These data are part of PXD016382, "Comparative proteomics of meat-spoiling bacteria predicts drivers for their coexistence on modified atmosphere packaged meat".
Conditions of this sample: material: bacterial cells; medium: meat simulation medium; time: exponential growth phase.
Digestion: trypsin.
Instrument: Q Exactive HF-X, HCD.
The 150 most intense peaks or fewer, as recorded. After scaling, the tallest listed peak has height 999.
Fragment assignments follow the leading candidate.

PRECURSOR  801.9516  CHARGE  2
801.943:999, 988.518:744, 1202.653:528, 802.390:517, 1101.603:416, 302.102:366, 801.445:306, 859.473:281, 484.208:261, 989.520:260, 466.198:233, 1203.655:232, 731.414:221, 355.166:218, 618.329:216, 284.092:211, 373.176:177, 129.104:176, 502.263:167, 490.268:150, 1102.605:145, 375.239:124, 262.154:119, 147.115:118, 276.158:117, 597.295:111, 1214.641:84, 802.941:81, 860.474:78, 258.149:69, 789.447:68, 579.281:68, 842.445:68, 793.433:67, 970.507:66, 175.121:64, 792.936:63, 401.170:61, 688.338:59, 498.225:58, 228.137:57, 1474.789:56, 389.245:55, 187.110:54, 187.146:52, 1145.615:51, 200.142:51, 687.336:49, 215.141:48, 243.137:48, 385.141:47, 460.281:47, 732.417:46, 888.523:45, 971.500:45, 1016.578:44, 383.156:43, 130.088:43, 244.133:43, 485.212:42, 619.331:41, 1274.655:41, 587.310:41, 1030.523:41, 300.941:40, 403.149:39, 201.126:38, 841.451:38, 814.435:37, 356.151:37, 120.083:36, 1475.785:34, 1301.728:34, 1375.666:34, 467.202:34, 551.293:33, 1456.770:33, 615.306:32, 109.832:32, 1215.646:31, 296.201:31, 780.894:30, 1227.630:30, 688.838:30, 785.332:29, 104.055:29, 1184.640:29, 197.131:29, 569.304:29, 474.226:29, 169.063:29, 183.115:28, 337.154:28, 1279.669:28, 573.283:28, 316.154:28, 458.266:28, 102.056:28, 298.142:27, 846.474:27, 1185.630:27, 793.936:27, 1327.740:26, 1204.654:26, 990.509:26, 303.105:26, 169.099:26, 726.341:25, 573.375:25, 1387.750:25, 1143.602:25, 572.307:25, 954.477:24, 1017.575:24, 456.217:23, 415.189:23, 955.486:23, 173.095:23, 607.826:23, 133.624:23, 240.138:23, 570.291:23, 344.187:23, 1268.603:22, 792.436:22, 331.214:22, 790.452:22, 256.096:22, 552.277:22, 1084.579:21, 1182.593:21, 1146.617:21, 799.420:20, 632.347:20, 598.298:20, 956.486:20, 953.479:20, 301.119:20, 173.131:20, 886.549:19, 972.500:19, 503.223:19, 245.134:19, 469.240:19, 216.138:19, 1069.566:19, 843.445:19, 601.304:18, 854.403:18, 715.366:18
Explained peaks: y(1)+ +K 147.115; y(2)+ +E 276.158; y(3)+ +L 389.245; y(4)+ +A 460.281; y(5)+ +L 573.375; y(7)+ +SE 789.447; y(8)+ +V 888.523; y(9)+ +Q 1016.578; y(10)+ +E 1145.615; y(11)+ +E 1274.655; y(12)+ +L 1387.750; y(13)+ +S 1474.789; b(2)+ +KS 216.138; b(4)+ +LE 458.266; b(5)+ +E 587.310; b(6)+ +Q 715.366; b(7)+ +V 814.435; b(9)+ +SE 1030.523; b(10)+ +L 1143.602; b(10)++ 572.307; b(11)+ +A 1214.641; b(11)++ 607.826; b(12)+ +L 1327.740; b(13)+ +E 1456.770; y(1)-H2O+ 129.104; y(1)-NH3+ 130.088; y(2)-H2O+ 258.149; b(5)-H2O+ 569.304; b(5)-NH3+ 570.291; precursor-H2O++ 792.936; precursor-NH3++ 793.433; precursor++ 801.943; E immonium 102.056; y(7)+ 13C 790.452; precursor-NH3++ 13C 793.936; y(9)+ 13C 1017.575; y(10)+ 13C 1146.617; b(11)+ 13C 1215.646; y(13)+ 13C 1475.785
Peptide matches:
  KSLEEQVSELALEK (very likely)
Elemental formula: C69H119N17O26 | Theoretical neutral mass: 1601.8512 Da | Explained intensity: 23% | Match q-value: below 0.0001 | Neutral mass: 1601.889 Da | Order taken from the database: S8-E9